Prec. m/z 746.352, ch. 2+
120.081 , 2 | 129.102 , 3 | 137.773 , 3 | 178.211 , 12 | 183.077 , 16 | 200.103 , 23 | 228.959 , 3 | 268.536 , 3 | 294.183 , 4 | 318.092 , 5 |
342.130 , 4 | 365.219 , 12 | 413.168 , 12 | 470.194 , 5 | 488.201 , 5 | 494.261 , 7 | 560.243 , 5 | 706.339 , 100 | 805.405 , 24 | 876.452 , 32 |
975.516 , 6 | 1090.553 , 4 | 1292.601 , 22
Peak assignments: y2 +FK at 294.183, y3 +A at 365.219, y4 +E at 494.261, y6 +PD at 706.339, y7 +V at 805.405, y8 +A at 876.452, y9 +V at 975.516, y10 +D at 1090.553, y12 +SD at 1292.601, b2 +AQ at 200.103, y1-H2O at 129.102, b2-NH3 at 183.077, int SDD at 318.092, int PDE at 342.130, int PDEA at 413.168, immonium F at 120.081
Putative IDs:
#1 AQSDDVAVPDEAFK, probability 99%
PTMs: none | Formula: C64H98N16O25 | Calculated monoisotopic mass: 1490.6889 Da | Bonds covered: 9 of 13 | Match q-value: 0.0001 | Protein: DNA repair protein complementing XP-G cells homolog (LOC113493175, A0A7E5VET3) | Protein positions: 585-598 | Taxon: Trichoplusia ni | Residues whose order the peaks leave open: A1-Q2, S3-D4, P9-D10, F13-K14

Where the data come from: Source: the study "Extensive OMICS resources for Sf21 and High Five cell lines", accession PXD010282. The study's record names Spodoptera frugiperda and Trichoplusia ni. The sample: strain: High Five; material: cells; extract: tryptic peptides, high pH reversed-phase prefractionated; method: MaxQuant Andromeda peak list, HCD FTMS. Digestion was done with trypsin. The peak lists were processed by MaxQuant, which moves fragments of known charge to their 1+ m/z.